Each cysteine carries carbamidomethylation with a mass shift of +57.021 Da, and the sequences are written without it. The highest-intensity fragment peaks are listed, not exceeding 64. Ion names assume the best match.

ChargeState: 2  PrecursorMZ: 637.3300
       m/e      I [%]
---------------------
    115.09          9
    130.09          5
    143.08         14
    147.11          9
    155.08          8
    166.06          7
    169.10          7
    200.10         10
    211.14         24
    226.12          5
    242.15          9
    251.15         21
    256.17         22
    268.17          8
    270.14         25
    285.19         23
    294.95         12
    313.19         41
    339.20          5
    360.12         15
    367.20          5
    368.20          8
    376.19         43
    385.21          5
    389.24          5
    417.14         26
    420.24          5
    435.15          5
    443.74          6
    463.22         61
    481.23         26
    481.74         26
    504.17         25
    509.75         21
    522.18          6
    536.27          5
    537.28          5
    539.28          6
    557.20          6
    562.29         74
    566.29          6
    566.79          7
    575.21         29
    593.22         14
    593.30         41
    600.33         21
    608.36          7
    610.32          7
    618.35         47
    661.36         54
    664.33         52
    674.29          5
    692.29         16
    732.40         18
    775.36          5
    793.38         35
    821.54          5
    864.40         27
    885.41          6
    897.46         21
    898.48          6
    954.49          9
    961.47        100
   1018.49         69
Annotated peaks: 147.11 is y1 +K; 389.24 is y3 +LE; 536.27 is y4 +M[+15.9949]; 593.30 is y5 +G; 664.33 is y6 +A; 793.38 is y7 +E; 961.47 is y9 +PA; 1018.49 is y10 +G; 509.75 is y10++; 566.29 is y11++ +L; 143.08 is b2 +AA; 256.17 is b3 +L; 313.19 is b4 +G; 610.32 is b7 +PAE; 885.41 is b10 +AGM[+15.9949]; 130.09 is y1-NH3; 600.33 is y6-CH4SO; 775.36 is y7-H2O; 897.46 is y9-CH4SO; 954.49 is y10-CH4SO; 115.09 is a2; 285.19 is a4; 155.08 is internal GP; 169.10 is internal PA; 226.12 is internal GPA; 242.15 is internal ALG; 268.17 is internal LGP; 339.20 is internal ALGP; 566.79 is y11++ iso1
Potential peptides:
#1 AALGPAEAGM[+15.9949]LEK | 0.90
Mods: oxidation on M10 | Elemental formula: C54H92N14O19S | Calculated mass: 1272.6384 Da | Error: +5.5 ppm | Share of listed intensity explained: 46% | Bond coverage: 9 of 12 | Source protein: 5'-AMP-activated protein kinase subunit gamma-2 (PRKAG2, Q9UGJ0) | Organism: Homo sapiens | Order taken from the database: P5-A6, L11-E12

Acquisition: The biological material was derived from Homo sapiens. Fragmentation by HCD.